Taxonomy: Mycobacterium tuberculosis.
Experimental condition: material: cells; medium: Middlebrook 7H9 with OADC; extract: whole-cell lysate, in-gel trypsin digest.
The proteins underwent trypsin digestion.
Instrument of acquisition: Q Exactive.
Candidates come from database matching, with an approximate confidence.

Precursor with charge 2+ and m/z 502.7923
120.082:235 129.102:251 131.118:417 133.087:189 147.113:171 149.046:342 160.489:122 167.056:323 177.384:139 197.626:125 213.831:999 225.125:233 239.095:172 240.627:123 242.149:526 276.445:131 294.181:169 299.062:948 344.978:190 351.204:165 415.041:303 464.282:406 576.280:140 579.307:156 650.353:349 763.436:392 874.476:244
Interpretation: IQIADIGFK, 99%
Molecular formula: C47H77N11O13; Precursor mass error: -0.2 ppm; Intensity explained: 41%; Protein's organism: Mycobacterium tuberculosis
Assigned peaks: 120.082 -> imm. F, 129.102 -> y1-18, 147.113 -> y1, 225.125 -> b2-17, 242.149 -> b2, 294.181 -> y2, 351.204 -> y3, 464.282 -> y4, 579.307 -> y5, 650.353 -> y6, 763.436 -> y7, 874.476 -> y8-17